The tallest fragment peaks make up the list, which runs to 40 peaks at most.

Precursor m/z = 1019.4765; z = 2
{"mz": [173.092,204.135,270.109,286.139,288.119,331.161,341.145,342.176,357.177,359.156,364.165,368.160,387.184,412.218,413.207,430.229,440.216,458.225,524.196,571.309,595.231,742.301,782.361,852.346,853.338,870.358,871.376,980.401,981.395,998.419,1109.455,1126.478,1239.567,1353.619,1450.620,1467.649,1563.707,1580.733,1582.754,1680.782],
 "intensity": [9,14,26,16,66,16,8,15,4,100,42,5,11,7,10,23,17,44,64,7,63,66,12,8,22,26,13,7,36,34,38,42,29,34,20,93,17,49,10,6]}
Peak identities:
y2	204.135
y3	364.165
y4	524.196
y5	595.231
y6	742.301
y7	870.358
y8	998.419
y9	1126.478
y10	1239.567
y12	1467.649
y13	1580.733
b2	173.092
b3	288.119
b4	359.156
b5	458.225
b6	571.309
y7-NH3	853.338
y8-NH3	981.395
y9-NH3	1109.455
y12-NH3	1450.620
y13-NH3	1563.707
b3-H2O	270.109
b4-H2O	341.145
b5-H2O	440.216
b8-NH3	782.361
a4	331.161
a5	430.229
int(DAV)	286.139
int(INN)	342.176
int(TDAV)	387.184
Leading candidate: ATDAVINNLQQQFAC(cam)C(cam)GK (confidence 99%)
Modifications: carbamidomethylation on C15 and carbamidomethylation on C16 | Chemical formula: C84H136N26O29S2 | Theoretical neutral mass: 2036.9408 Da | Mass error: -1.2 ppm | Intensity explained: 91% | Bond coverage: 14 of 17 | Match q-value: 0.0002 | Protein's organism: Trichoplusia ni | Observed mass: 2036.938 Da | Order not fixed by the main ion series: A1-T2, G17-K18

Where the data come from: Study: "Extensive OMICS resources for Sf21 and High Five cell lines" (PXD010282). The study covers Spodoptera frugiperda and Trichoplusia ni. Sample details: strain: High Five; material: cells; extract: tryptic peptides, high pH reversed-phase prefractionated; method: MaxQuant Andromeda peak list, HCD FTMS. Proteins were proteolysed with trypsin. Fragment m/z values are singly charged equivalents where a charge could be assigned, and as recorded otherwise.